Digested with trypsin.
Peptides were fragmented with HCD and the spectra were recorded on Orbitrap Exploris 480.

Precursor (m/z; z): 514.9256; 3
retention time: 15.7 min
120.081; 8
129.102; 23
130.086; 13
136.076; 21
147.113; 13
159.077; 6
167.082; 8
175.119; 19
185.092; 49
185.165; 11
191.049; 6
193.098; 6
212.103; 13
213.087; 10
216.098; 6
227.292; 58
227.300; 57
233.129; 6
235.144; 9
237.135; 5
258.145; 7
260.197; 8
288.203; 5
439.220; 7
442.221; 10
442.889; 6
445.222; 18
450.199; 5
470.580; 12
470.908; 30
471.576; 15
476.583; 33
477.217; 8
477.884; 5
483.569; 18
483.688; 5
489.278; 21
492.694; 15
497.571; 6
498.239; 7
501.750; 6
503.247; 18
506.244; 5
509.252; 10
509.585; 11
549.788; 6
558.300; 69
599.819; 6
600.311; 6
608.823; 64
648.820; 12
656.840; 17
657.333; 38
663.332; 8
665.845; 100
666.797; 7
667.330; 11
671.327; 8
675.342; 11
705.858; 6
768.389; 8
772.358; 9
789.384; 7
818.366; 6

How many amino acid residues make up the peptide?
The peptide is 14 residues long.

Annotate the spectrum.
175.119: y1
288.203: y2
489.278: y4
675.342: y6
789.384: y7
558.300: y10(2+)
608.823: y11(2+)
665.845: y12(2+)
476.583: y13(3+)
213.087: b2
600.311: y5-H2O
657.333: y6-H2O
772.358: y7-NH3
549.788: y10-NH3(2+)
599.819: y11-H2O(2+)
656.840: y12-H2O(2+)
705.858: y13-NH3(2+)
185.092: a2
509.252: precursor-NH3(3+)
159.077: internal TG
212.103: internal PN
216.098: internal NT
509.585: precursor-NH3(3+) 13C

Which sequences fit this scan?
{"DPNTGRLNGESNLR": 0.99}